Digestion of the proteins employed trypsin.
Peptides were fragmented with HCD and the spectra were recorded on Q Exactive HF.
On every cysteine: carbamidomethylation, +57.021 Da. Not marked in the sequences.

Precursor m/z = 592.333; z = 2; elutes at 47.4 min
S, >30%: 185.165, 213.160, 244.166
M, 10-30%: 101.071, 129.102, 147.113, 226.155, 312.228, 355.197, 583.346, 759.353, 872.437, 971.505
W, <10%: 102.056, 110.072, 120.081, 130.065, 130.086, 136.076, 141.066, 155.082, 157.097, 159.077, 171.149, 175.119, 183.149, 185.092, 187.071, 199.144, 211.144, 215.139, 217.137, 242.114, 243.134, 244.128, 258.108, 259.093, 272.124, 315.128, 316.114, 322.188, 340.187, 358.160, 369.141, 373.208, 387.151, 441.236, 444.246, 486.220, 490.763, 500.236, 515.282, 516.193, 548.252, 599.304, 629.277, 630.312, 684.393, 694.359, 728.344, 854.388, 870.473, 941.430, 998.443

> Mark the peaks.
147.113 = y1 | 244.166 = y2 | 373.208 = y3 | 444.246 = y4 | 515.282 = y5 | 630.312 = y6 | 759.353 = y7 | 872.437 = y8 | 971.505 = y9 | 213.160 = b2 | 312.228 = b3 | 129.102 = y1-H2O | 130.086 = y1-NH3 | 226.155 = y2-H2O | 355.197 = y3-H2O | 185.165 = a2 | 159.077 = DA-CO internal | 171.149 = VV-CO internal | 187.071 = DA internal | 199.144 = VV internal | 215.139 = IE-CO internal | 243.134 = IE internal | 258.108 = DAA internal | 272.124 = AAE internal | 316.114 = EDA internal | 358.160 = IED internal | 387.151 = EDAA internal | 102.056 = imm. E

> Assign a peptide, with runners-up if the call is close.
* LVVIEDAAEPK - 0.99

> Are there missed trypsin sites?
No.

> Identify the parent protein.
Paralemmin-1 (PALM, O75781), residues 328 to 338.

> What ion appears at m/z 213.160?
The m/z 213.160 peak is b2, meaning the first 2 residues (LV), charge 1+.